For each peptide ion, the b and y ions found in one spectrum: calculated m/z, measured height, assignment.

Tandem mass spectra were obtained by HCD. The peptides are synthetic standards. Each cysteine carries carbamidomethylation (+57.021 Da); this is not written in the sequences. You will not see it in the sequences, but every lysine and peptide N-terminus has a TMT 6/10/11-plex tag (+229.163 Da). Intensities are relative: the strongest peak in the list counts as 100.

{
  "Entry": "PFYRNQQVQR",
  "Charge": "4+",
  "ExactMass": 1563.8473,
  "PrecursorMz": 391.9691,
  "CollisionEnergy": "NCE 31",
  "x": [175.119,303.178,397.232,402.246,454.253,464.757,518.282,530.305,582.312,658.363,772.406],
  "y": [97.6,100.0,10.7,85.7,38.1,25.0,59.5,27.4,54.8,11.9,15.5],
  "label": ["y1","y2","b4^2","y3","b5^2","y7^2","b6^2","y4","b7^2","y5","y6"]
}

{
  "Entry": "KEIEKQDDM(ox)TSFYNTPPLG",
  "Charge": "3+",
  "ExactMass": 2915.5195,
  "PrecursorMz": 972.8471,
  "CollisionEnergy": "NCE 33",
  "x": [189.123,286.176,383.229,484.277,587.428,658.431,716.471,722.461,779.974,837.487,911.005,958.597,961.529,1005.045,1078.579,1160.111,1217.132,1267.656],
  "y": [2.0,27.0,100.0,3.0,3.0,1.0,2.0,2.0,14.0,17.0,1.0,3.0,2.0,3.0,3.0,4.0,10.0,5.0],
  "label": ["y2","y3","y4","y5","b1","b5^2","b2","b6^2","b7^2","b8^2","b9^2","b4","b10^2","b11^2","b12^2","b13^2","b14^2","b15^2"]
}

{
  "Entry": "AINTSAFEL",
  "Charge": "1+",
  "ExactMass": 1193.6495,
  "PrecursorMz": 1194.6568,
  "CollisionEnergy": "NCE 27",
  "x": [301.207,408.213,414.291,528.334,629.382,716.414,781.373,787.451,894.457,934.520,1063.562],
  "y": [27.0,1.0,49.0,41.0,47.0,54.0,2.0,92.0,3.0,82.0,100.0],
  "label": ["b1","y3","b2","b3","b4","b5","y7","b6","y8","b7","b8"]
}

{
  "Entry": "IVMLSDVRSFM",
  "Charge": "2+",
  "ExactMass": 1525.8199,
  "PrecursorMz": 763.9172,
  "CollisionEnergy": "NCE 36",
  "x": [150.058,297.127,343.254,442.323,540.260,572.341,573.363,615.858,639.328,686.447,689.392,754.355,773.479,841.387,888.506,954.471,987.575,1085.512,1184.580],
  "y": [1.0,4.0,34.0,22.0,2.0,9.0,20.0,2.0,100.0,11.0,3.0,2.0,7.0,4.0,50.0,5.0,4.0,8.0,12.0],
  "label": ["y1","y2","b1","b2","y4","b8^2","b3","b9^2","y5","b4","b10^2","y6","b5","y7","b6","y8","b7","y9","y10"]
}

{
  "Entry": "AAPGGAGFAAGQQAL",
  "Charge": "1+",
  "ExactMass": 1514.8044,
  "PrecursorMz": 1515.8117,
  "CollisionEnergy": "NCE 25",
  "x": [301.207,331.198,372.244,469.297,526.319,583.340,587.315,654.377,658.352,711.399,805.420,858.467,862.442,929.504,933.479,990.500,1000.541,1047.522,1057.563,1144.575,1185.621,1215.612,1313.680,1384.717],
  "y": [7.0,1.0,34.0,3.0,6.0,7.0,2.0,22.0,4.0,9.0,1.0,29.0,3.0,38.0,2.0,3.0,44.0,4.0,15.0,100.0,28.0,31.0,31.0,35.0],
  "label": ["b1","y3","b2","b3","b4","b5","y6","b6","y7","b7","y8","b8","y9","b9","y10","y11","b10","y12","b11","y13","b12","y14","b13","b14"]
}

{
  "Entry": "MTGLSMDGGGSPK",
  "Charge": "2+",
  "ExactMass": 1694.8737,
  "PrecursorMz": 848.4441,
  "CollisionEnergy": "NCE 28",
  "x": [361.211,462.258,473.328,519.280,617.382,632.364,674.403,719.396,731.425,846.452,850.436,965.463,977.492,1064.524,1223.560,1234.630,1335.678],
  "y": [19.0,12.0,39.0,8.0,4.0,24.0,7.0,17.0,100.0,26.0,17.0,87.0,10.0,15.0,15.0,9.0,12.0],
  "label": ["b1","b2","y2","b3","y4","b4","y5","b5","y6","y7","b6","b7","y8","y9","b11","y11","y12"]
}

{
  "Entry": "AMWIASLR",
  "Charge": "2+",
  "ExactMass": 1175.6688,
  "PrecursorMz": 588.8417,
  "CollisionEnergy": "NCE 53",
  "x": [175.119,288.203,301.207,375.235,432.248,446.272,559.356,618.327,731.411,745.436,802.448,876.476],
  "y": [81.0,10.0,92.0,6.0,100.0,6.0,4.0,43.0,9.0,1.0,2.0,1.0],
  "label": ["y1","y2","b1","y3","b2","y4","y5","b3","b4","y6","b5","y7"]
}